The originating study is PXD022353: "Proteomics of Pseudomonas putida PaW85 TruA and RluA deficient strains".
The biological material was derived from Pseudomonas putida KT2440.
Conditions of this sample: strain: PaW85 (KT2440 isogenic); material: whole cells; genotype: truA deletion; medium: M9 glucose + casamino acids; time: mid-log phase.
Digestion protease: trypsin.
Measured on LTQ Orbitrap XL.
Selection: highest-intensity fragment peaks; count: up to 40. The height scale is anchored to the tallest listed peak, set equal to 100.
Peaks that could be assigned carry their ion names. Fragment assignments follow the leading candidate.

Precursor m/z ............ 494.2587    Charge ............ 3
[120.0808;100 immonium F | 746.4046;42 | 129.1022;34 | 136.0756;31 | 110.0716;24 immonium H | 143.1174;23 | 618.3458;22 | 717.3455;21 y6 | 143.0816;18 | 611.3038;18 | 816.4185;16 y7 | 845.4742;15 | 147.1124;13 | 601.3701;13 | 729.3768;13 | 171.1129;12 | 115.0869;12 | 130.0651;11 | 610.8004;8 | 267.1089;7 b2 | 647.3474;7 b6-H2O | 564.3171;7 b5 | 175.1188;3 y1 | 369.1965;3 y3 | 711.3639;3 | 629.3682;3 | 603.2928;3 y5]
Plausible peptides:
1) HEIIATVNSFHGR [99%]
PTMs: none
Chemical formula: C65H101N21O19
Error: -2.7 ppm
Source protein: Acetylornithine aminotransferase (argD, P59319)
Protein's organism: Pseudomonas putida